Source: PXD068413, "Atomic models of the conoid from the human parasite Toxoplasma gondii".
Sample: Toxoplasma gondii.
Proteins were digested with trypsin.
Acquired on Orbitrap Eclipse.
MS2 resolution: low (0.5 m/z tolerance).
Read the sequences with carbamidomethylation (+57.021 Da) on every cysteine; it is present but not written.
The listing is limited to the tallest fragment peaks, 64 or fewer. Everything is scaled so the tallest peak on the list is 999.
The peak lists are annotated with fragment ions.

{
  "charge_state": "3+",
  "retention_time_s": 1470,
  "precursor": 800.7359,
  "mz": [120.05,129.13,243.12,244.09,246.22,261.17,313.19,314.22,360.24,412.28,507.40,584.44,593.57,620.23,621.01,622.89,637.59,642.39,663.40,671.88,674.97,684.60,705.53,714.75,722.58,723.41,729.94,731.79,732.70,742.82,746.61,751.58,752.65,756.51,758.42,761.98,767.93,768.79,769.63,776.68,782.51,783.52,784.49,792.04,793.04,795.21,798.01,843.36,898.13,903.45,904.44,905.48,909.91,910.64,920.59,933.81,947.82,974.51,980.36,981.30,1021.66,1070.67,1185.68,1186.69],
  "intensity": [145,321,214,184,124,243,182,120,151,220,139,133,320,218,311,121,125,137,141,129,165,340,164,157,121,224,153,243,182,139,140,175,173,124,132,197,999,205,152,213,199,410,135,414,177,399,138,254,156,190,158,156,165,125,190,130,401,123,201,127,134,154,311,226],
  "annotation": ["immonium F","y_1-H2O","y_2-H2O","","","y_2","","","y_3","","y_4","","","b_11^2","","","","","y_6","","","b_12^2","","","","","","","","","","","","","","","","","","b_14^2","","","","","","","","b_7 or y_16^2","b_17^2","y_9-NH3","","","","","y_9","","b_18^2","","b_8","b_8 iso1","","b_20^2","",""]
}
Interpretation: ESVRENQHGSDKLAGEGVFVNK
Confidence: firm, 99%
Modifications: none | Precursor mass error: +1.2 ppm | Intensity explained: 29% | Bond coverage: 10 of 21 | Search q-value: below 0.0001 | Precursor neutral mass: 2399.186 Da | Order not shown by the fragments: E1-H8, G9-D11, G15-E16, N21-K22